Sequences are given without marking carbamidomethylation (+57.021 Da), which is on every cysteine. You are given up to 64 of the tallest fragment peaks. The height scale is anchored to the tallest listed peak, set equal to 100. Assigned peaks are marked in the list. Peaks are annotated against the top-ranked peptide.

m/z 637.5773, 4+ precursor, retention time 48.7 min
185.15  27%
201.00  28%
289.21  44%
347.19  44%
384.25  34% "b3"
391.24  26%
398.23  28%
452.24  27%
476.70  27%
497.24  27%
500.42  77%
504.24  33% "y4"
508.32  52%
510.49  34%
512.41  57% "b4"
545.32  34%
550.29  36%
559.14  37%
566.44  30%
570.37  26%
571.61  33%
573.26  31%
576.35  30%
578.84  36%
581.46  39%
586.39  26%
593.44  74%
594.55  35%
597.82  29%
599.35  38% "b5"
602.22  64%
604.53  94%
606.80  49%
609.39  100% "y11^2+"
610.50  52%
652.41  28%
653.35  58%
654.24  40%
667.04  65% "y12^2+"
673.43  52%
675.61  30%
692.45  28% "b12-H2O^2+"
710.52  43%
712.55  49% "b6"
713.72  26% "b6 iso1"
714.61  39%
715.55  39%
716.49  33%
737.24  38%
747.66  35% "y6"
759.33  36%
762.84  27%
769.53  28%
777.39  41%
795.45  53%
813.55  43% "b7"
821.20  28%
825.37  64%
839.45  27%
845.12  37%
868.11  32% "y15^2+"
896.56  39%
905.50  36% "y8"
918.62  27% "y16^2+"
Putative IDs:
1) RQVQSLTCE[+14.0157]VDALKGTNESLER	80%
2) RQVQSLTCEVD[+14.0157]ALKGTNESLER	5%
Localization is not certain.

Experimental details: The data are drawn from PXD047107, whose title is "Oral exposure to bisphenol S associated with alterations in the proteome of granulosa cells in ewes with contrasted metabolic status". Species of origin: Ovis aries. Sample details: strain: Ile-de-France; material: granulosa cells from preovulatory follicles; fraction: gel band 2. Proteins were cut into peptides with trypsin. Acquisition instrument: LTQ Orbitrap Velos. MS2 resolution: low (0.5 m/z tolerance).